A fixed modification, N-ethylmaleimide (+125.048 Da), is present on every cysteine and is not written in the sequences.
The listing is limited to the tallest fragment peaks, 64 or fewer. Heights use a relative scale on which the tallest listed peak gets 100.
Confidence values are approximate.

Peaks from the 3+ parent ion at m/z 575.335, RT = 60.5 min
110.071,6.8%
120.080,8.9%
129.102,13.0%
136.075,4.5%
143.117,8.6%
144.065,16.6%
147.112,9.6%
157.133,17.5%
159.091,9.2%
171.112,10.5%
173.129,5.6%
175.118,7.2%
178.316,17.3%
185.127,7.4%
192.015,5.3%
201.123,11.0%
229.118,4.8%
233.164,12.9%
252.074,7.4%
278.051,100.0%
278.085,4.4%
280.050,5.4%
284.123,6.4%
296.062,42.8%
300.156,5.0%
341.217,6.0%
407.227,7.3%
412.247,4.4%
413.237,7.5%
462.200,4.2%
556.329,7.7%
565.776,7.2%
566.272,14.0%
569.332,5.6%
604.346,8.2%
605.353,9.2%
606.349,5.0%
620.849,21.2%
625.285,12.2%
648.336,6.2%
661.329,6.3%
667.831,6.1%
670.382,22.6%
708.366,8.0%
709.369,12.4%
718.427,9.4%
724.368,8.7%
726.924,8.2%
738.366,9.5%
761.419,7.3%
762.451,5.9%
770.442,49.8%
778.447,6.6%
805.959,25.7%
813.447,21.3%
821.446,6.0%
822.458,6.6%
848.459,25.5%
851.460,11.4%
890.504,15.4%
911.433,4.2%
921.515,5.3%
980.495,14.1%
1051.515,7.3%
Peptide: LASLVEGLKPEAGAGLAK, probability 0.99
Modified residues: none
Molecular formula: C77H134N20O24
Monoisotopic mass: 1722.9880 Da
Intensity explained: 30%
Bond coverage: 9 of 17
Protein match: BY PROTMAP: gi|630343015|ref|XP_007860808.1| ANTH-domain-containing protein [Gloeophyllum trabeum ATCC 11539] gi|521730305|gb|EPQ60388.1| ANTH-domain-containing protein [Gloeophyllum trabeum ATCC 1... (FGENESH: predicted gene_5.306, A0A0K3CEC7)
Protein's organism: Rhodotorula toruloides
Observed mass: 1722.983 Da
Stretches of unproven order: L4-V5, L8-K9, P10-E11, A12-A17
Explained peaks: y1 +K (147.112), y9 (813.447), y9^2+ (407.227), y12^2+ +GLK (556.329), y13^2+ +E (620.849), y15^2+ +LV (726.924), y16^2+ +S (770.442), y17^2+ +A (805.959), b2 +LA (185.127), b7 (670.382), b11^2+ (569.332), y1-18 (129.102), y2-17 (201.123), a2 (157.133), EGL internal (300.156)

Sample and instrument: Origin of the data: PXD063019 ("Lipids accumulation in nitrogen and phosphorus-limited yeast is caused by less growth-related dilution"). Species listed for the study: Yarrowia lipolytica and Rhodotorula toruloides. Conditions of this sample: strain: IFO0880; material: cells; method: label-free data-dependent acquisition, Orbitrap Fusion Lumos. Protein digestion was performed with trypsin. Fragmented using HCD.